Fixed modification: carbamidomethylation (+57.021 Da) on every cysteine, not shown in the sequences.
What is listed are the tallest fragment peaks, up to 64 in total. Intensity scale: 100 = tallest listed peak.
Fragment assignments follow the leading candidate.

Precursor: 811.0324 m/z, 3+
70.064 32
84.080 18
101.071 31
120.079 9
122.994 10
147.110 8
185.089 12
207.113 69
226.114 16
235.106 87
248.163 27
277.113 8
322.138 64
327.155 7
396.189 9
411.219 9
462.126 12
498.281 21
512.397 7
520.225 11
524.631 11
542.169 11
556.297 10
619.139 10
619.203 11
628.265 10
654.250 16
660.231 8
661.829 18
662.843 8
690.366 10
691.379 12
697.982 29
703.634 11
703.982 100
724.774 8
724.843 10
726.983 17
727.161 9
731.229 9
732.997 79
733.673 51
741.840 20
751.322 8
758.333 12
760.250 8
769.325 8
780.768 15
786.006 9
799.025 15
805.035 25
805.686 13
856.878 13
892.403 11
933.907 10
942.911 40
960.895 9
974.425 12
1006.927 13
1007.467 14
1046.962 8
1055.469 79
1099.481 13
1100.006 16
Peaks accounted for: 703.982 is y_19+++ | 235.106 is b_2 | 1055.469 is y_19++ | 207.113 is a_2 | 322.138 is b_3 | 942.911 is y_17++ | 70.064 is imm(P) | 101.071 is imm(Q) | 248.163 is y_2 | 805.035 is parent-H2O+++ | 498.281 is y_9++ | 741.840 is y_13++ | 84.080 is imm(K-NH3) | 661.829 is y_12++ | 856.878 is y_15++ | 1006.927 is y_18++ | 462.126 is internal ADDC | 185.089 is internal SP | 892.403 is y_16++ | 933.907 is y_17-H2O++ | 120.079 is imm(F) | 411.219 is y_3 | 1046.962 is y_19-NH3++ | 147.110 is y_1
Rank 1: SFSPQTADDCPDDGKAQVTYTK (confidence 0.99)
Modifications: only the fixed ones; Chemical formula: C102H155N27O40S; Precursor mass error: +4.5 ppm; Share of listed intensity explained: 57%; Cleavages seen: 12 of 21; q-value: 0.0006; Organism: Haloferax mediterranei

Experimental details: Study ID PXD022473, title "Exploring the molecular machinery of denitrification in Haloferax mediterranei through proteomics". The sample derives from Haloferax mediterranei ATCC 33500. Membrane pellet solubilised with Triton X-100, enriched by DEAE-Sepharose then Q-Sepharose; TCA precipitation, reduction, alkylation, trypsin in-solution digestion, C18 desalting; Agilent 1290 LC with AdvanceBio peptide mapping column, 6550 QTOF, positive ESI, Auto MS/MS top 20. Conditions of this sample: strain: R-4 (ATCC 33500); material: membrane fraction (detergent micelles); genotype: wild type; treatment: anaerobic with 50 mM nitrate (denitrifying); time: 6 days anaerobic incubation; medium: 20% salt water with 0.5% yeast extract; extract: Triton X-100 solubilised membrane proteins; method: reversed-phase peptide LC, positive ESI QTOF, Auto MS/MS. enzyme=trypsin. Fragmented by CID.